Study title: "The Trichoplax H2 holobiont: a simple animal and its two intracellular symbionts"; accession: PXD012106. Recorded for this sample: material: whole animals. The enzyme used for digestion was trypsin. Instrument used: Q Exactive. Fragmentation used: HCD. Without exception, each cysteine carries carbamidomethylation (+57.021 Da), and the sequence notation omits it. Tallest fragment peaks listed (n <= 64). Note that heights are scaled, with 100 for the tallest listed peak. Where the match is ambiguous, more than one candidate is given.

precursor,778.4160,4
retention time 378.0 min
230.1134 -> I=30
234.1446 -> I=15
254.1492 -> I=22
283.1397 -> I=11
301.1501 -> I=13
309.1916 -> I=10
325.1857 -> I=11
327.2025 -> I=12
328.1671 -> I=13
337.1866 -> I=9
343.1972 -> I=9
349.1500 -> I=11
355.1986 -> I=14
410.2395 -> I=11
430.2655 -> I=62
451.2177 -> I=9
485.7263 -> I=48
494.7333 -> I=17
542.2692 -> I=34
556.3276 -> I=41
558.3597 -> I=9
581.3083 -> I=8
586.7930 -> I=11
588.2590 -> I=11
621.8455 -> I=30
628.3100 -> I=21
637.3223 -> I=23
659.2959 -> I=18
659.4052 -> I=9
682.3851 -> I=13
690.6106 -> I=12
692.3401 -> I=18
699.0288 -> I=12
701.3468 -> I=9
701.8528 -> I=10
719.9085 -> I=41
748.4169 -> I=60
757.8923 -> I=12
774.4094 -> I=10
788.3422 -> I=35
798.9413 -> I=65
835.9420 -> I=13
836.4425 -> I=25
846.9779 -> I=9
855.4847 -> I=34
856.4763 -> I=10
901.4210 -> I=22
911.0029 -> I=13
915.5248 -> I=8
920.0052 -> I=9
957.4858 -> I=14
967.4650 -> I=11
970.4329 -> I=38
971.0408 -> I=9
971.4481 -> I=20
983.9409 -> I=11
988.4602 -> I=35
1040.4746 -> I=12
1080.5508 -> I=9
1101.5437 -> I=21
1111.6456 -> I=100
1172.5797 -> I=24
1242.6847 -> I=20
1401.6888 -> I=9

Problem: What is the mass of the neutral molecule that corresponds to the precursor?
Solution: 3109.635 Da, i.e. (m/z − 1.00728) × 4.

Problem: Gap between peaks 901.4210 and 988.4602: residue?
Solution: A gap of 87.0392 fits serine (S), residue mass 87.0320.

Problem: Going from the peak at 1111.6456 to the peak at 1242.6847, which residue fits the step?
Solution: It works out to 131.0391, which fits methionine (M) (residue mass 131.0405).

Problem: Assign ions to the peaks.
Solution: 234.1446 is y2 +SK | 430.2655 is y4 +PV | 558.3597 is y5 +K | 659.4052 is y6 +T | 915.5248 is y8 +QQ | 1111.6456 is y10 +PV | 556.3276 is y10²⁺ | 1242.6847 is y11 +M | 621.8455 is y11²⁺ | 719.9085 is y13²⁺ +PV | 748.4169 is y14²⁺ +G | 798.9413 is y15²⁺ +T | 855.4847 is y16²⁺ +L | 301.1501 is b3 +KGD | 588.2590 is b6 +SEA | 659.2959 is b7 +A | 788.3422 is b8 +E | 901.4210 is b9 +L | 451.2177 is b9²⁺ | 988.4602 is b10 +S | 494.7333 is b10²⁺ | 1101.5437 is b11 +L | 1172.5797 is b12 +A | 586.7930 is b12²⁺ | 637.3223 is b13²⁺ +T | 1401.6888 is b14 +Q | 701.3468 is b14²⁺ | 757.8923 is b15²⁺ +L | 846.9779 is y16-NH3²⁺ | 911.0029 is y17-NH3²⁺ | 283.1397 is b3-H2O | 485.7263 is b10-H2O²⁺ | 542.2692 is b11-H2O²⁺ | 628.3100 is b13-H2O²⁺ | 692.3401 is b14-H2O²⁺ | 230.1134 is int. TQ | 254.1492 is int. GPV | 309.1916 is int. TKP-H2O | 325.1857 is int. PVQ | 327.2025 is int. TKP | 328.1671 is int. PVM | 343.1972 is int. TQL | 355.1986 is int. TGPV | 682.3851 is int. PVQQTK | 701.8528 is b14²⁺ isotope

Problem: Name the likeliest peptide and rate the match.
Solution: KGDSEAAELSLATQLTGPVMPVQQTKPVSK (99%)

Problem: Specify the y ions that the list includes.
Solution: y2, y4, y5, y6, y8, y10, y11, y13, y14, y15 and y16.

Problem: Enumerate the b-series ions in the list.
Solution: b3, b6, b7, b8, b9, b10, b11, b12, b13, b14 and b15.

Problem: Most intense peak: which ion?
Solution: The m/z 1111.6456 peak is y10, meaning the last 10 residues (PVQQTKPVSK), charge 1+.

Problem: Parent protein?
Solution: 60S ribosomal protein L13 (TRIADDRAFT_37040, B3RIP5, Trichoplax adhaerens), residues 136 to 165.